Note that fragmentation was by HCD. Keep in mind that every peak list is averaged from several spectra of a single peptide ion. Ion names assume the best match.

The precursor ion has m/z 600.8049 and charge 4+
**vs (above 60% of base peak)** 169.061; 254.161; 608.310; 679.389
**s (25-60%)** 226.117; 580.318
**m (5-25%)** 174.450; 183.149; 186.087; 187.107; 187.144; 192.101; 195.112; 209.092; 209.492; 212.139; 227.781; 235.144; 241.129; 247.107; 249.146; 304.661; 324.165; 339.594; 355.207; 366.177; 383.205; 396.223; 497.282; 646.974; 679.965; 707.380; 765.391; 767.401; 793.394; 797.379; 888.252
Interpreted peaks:
186.087,b2
793.394,b7
169.061,b2-NH3
324.165,b6-H2O++
767.401,b14-NH3++
765.391,a7
Sequences that fit:
* GQPREPQVYTLPPSREEM[Carbamidomethyl]TK (0.60)